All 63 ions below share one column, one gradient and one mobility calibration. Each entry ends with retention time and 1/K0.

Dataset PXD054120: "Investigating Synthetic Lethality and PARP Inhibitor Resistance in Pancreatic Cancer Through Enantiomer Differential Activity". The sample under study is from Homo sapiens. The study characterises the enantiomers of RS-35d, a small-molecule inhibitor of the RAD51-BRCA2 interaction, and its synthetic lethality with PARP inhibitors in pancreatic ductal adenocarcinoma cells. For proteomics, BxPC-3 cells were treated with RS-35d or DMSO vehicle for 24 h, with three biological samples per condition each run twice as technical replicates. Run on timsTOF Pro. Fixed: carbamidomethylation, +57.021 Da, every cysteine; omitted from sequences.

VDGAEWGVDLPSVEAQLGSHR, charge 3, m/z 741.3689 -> 1/K0 0.983, RT 43.7 min
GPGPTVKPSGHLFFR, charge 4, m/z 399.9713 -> 1/K0 0.752, RT 27.0 min
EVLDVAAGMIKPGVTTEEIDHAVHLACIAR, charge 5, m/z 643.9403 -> 1/K0 0.959, RT 47.7 min
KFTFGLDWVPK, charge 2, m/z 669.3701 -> 1/K0 0.988, RT 43.2 min
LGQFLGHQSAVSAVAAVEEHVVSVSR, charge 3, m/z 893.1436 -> 1/K0 1.166, RT 44.3 min
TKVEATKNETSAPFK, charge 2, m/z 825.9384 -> 1/K0 1.054, RT 15.1 min
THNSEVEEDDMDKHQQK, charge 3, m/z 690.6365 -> 1/K0 0.883, RT 7.7 min
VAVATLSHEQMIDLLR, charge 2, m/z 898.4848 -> 1/K0 1.198, RT 40.9 min
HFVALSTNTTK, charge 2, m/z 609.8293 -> 1/K0 0.924, RT 18.8 min
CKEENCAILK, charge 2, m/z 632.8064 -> 1/K0 0.934, RT 14.8 min
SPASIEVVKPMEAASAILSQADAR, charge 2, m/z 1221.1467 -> 1/K0 1.306, RT 47.6 min
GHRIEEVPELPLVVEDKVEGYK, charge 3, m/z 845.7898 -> 1/K0 1.064, RT 37.5 min
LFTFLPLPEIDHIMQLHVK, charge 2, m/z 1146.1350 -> 1/K0 1.306, RT 56.9 min
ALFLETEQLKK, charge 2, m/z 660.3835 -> 1/K0 0.984, RT 29.5 min
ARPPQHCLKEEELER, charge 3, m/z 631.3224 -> 1/K0 0.852, RT 14.7 min
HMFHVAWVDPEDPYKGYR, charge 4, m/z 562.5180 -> 1/K0 0.886, RT 34.4 min
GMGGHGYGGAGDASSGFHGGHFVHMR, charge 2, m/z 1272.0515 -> 1/K0 1.232, RT 21.5 min
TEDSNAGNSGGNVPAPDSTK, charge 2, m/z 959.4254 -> 1/K0 1.096, RT 16.7 min
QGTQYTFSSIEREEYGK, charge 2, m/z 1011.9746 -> 1/K0 1.184, RT 29.5 min
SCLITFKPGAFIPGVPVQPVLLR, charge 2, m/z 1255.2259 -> 1/K0 1.315, RT 53.7 min
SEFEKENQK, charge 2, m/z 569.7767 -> 1/K0 0.868, RT 10.2 min
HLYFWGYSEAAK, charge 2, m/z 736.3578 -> 1/K0 0.997, RT 34.6 min
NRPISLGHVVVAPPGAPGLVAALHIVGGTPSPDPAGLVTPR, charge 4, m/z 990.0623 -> 1/K0 1.238, RT 49.4 min
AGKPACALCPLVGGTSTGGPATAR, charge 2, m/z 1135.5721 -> 1/K0 1.247, RT 28.3 min
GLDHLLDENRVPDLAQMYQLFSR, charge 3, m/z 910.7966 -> 1/K0 1.005, RT 54.6 min
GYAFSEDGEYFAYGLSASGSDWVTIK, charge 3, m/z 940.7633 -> 1/K0 1.168, RT 58.7 min
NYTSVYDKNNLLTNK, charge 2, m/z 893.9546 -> 1/K0 1.152, RT 26.9 min
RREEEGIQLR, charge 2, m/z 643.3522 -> 1/K0 0.942, RT 14.5 min
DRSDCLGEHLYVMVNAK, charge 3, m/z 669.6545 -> 1/K0 0.965, RT 34.0 min
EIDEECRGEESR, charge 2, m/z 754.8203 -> 1/K0 0.974, RT 14.6 min
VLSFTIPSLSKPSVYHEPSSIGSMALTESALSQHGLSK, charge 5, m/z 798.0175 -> 1/K0 1.098, RT 45.7 min
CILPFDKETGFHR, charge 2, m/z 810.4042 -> 1/K0 1.061, RT 30.6 min
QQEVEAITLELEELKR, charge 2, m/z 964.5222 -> 1/K0 1.221, RT 42.9 min
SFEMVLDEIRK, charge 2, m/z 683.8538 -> 1/K0 0.990, RT 38.4 min
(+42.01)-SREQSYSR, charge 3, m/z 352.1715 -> 1/K0 0.711, RT 9.5 min
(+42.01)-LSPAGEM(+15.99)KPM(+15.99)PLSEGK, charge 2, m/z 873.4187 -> 1/K0 1.093, RT 33.2 min
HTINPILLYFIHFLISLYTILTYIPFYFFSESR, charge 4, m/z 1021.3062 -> 1/K0 1.130, RT 58.9 min
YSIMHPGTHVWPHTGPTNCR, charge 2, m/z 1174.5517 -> 1/K0 1.239, RT 24.3 min
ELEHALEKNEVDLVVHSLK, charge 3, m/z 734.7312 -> 1/K0 1.015, RT 35.6 min
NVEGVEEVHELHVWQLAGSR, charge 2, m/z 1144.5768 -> 1/K0 1.282, RT 36.7 min
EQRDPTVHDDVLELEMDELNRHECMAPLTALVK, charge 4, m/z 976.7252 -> 1/K0 1.081, RT 47.1 min
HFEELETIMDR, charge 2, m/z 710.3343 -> 1/K0 0.985, RT 35.3 min
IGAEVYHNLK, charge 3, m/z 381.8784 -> 1/K0 0.747, RT 20.5 min
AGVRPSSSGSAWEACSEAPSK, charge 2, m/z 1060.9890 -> 1/K0 1.166, RT 20.8 min
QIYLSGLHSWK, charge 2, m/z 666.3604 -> 1/K0 1.019, RT 31.7 min
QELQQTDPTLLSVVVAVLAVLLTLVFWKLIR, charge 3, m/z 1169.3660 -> 1/K0 1.394, RT 59.0 min
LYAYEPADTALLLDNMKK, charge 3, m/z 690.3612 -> 1/K0 0.990, RT 42.4 min
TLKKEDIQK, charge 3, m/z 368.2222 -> 1/K0 0.706, RT 10.2 min
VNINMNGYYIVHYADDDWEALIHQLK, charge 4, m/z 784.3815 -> 1/K0 1.010, RT 55.9 min
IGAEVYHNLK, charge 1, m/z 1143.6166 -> 1/K0 1.107, RT 20.6 min
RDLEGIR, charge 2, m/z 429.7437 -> 1/K0 0.807, RT 11.1 min
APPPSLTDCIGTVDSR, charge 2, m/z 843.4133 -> 1/K0 1.070, RT 32.6 min
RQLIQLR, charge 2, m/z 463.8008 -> 1/K0 0.828, RT 17.2 min
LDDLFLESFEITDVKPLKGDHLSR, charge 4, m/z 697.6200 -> 1/K0 0.962, RT 46.7 min
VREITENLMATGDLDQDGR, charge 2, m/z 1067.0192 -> 1/K0 1.184, RT 33.0 min
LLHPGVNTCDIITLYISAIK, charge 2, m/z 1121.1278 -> 1/K0 1.283, RT 53.8 min
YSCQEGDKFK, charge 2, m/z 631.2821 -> 1/K0 0.934, RT 13.8 min
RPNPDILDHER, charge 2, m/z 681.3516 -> 1/K0 0.964, RT 17.4 min
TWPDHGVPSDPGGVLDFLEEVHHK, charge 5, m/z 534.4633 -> 1/K0 0.844, RT 45.5 min
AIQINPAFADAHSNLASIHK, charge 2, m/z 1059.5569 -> 1/K0 1.218, RT 32.4 min
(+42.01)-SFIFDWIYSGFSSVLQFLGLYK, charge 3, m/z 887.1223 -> 1/K0 1.100, RT 59.3 min
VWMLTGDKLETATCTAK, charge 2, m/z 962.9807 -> 1/K0 1.179, RT 34.8 min
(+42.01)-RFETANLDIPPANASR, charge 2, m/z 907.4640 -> 1/K0 1.108, RT 19.7 min